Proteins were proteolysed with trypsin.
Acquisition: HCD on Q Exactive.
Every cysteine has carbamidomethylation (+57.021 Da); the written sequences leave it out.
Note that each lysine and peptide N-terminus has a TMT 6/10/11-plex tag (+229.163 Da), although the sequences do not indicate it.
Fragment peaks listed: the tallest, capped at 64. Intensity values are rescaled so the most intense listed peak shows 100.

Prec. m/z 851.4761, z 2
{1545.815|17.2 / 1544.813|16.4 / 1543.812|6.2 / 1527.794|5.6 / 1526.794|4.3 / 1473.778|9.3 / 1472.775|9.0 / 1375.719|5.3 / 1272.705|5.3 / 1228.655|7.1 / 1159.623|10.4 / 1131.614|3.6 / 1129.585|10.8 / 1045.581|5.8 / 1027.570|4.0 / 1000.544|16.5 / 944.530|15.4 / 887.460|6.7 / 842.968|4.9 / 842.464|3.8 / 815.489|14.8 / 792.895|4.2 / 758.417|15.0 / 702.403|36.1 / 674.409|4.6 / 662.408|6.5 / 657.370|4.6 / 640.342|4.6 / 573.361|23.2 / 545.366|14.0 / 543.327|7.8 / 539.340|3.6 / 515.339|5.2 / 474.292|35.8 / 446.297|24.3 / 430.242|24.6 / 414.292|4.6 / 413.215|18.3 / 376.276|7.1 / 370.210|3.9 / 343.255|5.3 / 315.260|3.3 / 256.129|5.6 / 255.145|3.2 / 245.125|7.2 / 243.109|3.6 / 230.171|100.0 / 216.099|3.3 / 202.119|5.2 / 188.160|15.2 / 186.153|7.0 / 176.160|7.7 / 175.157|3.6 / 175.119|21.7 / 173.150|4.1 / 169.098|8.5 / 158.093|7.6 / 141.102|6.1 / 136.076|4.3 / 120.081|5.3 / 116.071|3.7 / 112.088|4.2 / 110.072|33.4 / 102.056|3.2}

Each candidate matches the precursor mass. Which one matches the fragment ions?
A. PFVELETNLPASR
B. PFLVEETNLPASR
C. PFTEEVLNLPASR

A, PFVELETNLPASR. Ion matches (b and y): 18 for A, 14 for B and 10 for C.

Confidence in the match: very high, 99%
Peak identities: imm(E) at 102.056, imm(R-NH3) at 112.088, imm(F) at 120.081, int PA-CO at 141.102, y1-NH3 at 158.093, int PA at 169.098, y1 at 175.119, int TN at 216.099, whole tag at 230.171, y2-NH3 at 245.125, int PAS at 256.129, y4-NH3 at 413.215, y4 at 430.242, a2 at 446.297, b2 at 474.292, y5 at 543.327, a3 at 545.366, b3 at 573.361, y6-NH3 at 640.342, y6 at 657.370, a4 at 674.409, b4 at 702.403, y7 at 758.417, b5 at 815.489, p-H2O 2+ at 842.464, p-NH3 2+ at 842.968, y8 at 887.460, b6 at 944.530, y9 at 1000.544, b7-H2O at 1027.570, b7 at 1045.581, y10 at 1129.585, b8 at 1159.623, y11 at 1228.655, b9 at 1272.705, y12 at 1375.719